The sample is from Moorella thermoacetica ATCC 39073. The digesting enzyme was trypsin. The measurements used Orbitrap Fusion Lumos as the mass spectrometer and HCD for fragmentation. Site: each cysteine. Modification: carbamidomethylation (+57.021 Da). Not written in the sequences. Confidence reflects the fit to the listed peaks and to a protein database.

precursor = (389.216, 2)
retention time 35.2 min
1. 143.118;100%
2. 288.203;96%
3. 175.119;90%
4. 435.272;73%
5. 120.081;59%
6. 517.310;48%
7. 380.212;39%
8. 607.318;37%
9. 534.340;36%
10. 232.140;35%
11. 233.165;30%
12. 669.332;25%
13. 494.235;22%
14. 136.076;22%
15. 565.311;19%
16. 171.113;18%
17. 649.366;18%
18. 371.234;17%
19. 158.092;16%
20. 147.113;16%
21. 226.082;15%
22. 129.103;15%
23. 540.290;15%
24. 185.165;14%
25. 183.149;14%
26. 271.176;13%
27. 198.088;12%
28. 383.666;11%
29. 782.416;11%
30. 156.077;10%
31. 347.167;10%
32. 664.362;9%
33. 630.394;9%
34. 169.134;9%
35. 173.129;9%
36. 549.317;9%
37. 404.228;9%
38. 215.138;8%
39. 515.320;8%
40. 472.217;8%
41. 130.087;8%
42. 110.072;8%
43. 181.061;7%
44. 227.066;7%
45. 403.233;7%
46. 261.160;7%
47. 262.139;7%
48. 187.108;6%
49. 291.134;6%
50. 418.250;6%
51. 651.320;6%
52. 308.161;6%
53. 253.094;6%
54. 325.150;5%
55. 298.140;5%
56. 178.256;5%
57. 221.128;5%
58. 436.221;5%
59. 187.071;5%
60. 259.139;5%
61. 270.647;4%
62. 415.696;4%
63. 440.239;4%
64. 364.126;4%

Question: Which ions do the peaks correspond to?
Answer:
mz,ion
175.119,y1 +R
232.140,y2 +G
347.167,y3 +D
494.235,y4 +F
607.318,y5 +L
171.113,b2 +AV
158.092,y1-NH3
143.118,a2
380.212,parent-H2O 2+
120.081,imm. F

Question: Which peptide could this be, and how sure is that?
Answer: AVLFDGR
Assignment confidence: confident, 98%

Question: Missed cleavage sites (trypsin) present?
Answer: No missed cleavages.

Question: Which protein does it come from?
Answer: CoA enzyme activase (Moth_1417, Q2RIK9), residues 15 to 21; the same sequence is also encoded elsewhere (other genes: 1).